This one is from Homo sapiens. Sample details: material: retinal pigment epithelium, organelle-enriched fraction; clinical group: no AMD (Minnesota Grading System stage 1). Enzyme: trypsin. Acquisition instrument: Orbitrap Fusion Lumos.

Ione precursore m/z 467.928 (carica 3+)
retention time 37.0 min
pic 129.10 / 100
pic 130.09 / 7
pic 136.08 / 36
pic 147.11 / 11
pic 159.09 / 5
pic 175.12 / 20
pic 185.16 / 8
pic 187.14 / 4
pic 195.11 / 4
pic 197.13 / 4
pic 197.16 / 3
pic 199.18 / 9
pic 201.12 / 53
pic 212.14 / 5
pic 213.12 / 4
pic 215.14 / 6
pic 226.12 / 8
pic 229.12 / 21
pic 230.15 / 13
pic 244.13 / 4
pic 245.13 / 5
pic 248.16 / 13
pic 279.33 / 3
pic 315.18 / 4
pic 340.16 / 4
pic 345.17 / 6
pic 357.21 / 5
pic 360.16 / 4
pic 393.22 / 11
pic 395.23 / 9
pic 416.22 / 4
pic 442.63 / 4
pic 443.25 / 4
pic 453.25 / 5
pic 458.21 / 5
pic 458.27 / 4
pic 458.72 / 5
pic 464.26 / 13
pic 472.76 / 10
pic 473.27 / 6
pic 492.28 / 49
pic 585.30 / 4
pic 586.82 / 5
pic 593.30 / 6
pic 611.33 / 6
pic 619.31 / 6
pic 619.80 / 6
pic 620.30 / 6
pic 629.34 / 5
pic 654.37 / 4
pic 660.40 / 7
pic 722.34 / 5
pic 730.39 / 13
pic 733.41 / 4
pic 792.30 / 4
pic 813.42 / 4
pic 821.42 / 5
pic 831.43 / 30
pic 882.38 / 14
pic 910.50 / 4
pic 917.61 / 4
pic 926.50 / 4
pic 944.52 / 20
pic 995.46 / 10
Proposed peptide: TKDILTTHPFTK [0.99]
Modifications: none; Share of listed intensity explained: 51%; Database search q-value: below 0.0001; Species: Homo sapiens
Annotation: 129.10: y1-H2O | 130.09: y1-NH3 | 147.11: y1 | 212.14: b2-H2O | 213.12: b2-NH3 | 230.15: b2 | 248.16: y2 | 315.18: y5^2 | 340.16: int TTH | 345.17: b3 | 357.21: int KDI | 395.23: y3 | 416.22: y7^2 | 443.25: int DILT | 472.76: y8^2 | 492.28: y4 | 586.82: y10^2 | 611.33: y5-H2O | 629.34: y5 | 654.37: b6-H2O | 730.39: y6 | 813.42: y7-H2O | 831.43: y7 | 910.50: b8 | 926.50: y8-H2O | 944.52: y8